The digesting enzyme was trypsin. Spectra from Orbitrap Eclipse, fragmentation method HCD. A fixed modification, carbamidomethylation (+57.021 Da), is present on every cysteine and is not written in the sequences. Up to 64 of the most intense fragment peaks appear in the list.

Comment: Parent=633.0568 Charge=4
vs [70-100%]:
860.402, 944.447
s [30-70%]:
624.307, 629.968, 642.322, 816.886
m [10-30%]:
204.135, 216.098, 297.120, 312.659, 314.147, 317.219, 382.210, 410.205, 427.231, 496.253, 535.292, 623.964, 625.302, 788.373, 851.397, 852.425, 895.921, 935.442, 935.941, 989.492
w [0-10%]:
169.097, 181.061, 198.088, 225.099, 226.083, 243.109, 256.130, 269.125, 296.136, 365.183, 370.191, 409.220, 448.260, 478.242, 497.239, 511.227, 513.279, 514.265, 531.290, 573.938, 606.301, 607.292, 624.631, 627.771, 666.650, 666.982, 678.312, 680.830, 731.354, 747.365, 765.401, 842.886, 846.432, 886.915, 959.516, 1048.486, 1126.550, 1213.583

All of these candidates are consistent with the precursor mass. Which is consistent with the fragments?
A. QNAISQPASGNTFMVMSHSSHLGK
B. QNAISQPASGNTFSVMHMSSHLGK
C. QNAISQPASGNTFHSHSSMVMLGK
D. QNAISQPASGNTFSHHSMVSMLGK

D
Series b and y, matched ions: 20 for A, 19 for B, 22 for C and 24 for D.

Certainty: 0.99
Explained peaks:
204.135: y2
317.219: y3
448.260: y4
535.292: y5
765.401: y7
852.425: y8
989.492: y9
1126.550: y10
1213.583: y11
607.292: y11++
680.830: y12++
731.354: y13++
788.373: y14++
816.886: y15++
860.402: y16++
573.938: y16+++
895.921: y17++
944.447: y18++
629.968: y18+++
243.109: b2
314.147: b3
427.231: b4
514.265: b5
642.322: b6
851.397: y16-H2O++
886.915: y17-H2O++
935.442: y18-H2O++
935.941: y18-NH3++
225.099: b2-H2O
226.083: b2-NH3
296.136: b3-H2O
297.120: b3-NH3
409.220: b4-H2O
410.205: b4-NH3
496.253: b5-H2O
497.239: b5-NH3
624.307: b6-H2O
169.097: internal PA
198.088: internal SQ-H2O
216.098: internal SQ
256.130: internal PAS